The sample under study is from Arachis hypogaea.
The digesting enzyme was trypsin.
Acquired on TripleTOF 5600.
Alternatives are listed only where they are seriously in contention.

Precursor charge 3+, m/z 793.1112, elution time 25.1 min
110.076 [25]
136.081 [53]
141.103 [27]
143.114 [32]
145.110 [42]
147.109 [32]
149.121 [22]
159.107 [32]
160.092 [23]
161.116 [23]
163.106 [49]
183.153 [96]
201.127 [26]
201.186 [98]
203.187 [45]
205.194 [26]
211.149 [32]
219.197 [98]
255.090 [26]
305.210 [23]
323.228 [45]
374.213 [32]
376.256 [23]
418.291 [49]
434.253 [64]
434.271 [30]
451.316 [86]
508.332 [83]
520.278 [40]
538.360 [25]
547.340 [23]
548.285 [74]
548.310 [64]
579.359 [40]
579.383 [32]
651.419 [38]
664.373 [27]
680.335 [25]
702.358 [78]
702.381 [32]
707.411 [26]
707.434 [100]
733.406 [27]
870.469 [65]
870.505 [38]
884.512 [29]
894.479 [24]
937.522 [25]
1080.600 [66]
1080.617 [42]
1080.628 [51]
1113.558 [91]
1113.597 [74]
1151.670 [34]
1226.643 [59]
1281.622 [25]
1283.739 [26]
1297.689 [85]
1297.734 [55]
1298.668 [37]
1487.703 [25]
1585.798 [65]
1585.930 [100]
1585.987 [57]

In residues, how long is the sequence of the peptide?
It has 19 residues.

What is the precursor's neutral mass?
Using (m/z − 1.00728) × 3, the mass is 2376.312 Da.

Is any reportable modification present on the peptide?
Yep: an iTRAQ 8-plex tag on the N-terminus and an iTRAQ 8-plex tag on K19.

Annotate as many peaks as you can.
451.316  y1
508.332  y2
579.383  y3
707.434  y5
870.505  y6
1080.628  y8
1151.670  y9
733.406  y13(2+)
434.253  b1
702.381  b4
1113.597  b9
1297.689  b11
305.210  whole tag

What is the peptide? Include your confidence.
[iTRAQ8plex]-ENPGPISGGLAPIYGAAGK[iTRAQ8plex]
Chance of being right: 99%

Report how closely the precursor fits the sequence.
The error is -6.1 ppm relative to the theoretical m/z of 793.1160.

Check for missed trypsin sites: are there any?
Count: 0.

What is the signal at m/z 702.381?
m/z 702.381 is identified as b4, representing the first 4 residues (ENPG), charge 1+.